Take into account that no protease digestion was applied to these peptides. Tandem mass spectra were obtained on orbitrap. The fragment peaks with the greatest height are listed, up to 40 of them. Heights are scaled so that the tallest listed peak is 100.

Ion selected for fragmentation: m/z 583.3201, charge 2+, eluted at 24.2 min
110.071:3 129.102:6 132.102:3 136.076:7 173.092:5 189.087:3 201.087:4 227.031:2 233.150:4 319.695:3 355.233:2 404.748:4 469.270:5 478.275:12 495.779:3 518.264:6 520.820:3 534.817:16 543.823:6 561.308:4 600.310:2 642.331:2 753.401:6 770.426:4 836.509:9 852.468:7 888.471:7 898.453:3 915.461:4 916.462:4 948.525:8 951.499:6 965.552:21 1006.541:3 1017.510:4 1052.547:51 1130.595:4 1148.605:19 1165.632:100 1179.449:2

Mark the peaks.
132.102: y1 | 136.076: Y immonium | 173.092: a2 | 201.087: b2 | 233.150: y2 | 642.331: b5 | 753.401: b6-NH3 | 770.426: b6 | 836.509: y6 | 916.462: b7-NH3 | 948.525: y7-NH3 | 965.552: y7 | 1017.510: b8-NH3 | 1165.632: precursor

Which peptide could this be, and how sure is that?
AEERRKYTL (99%)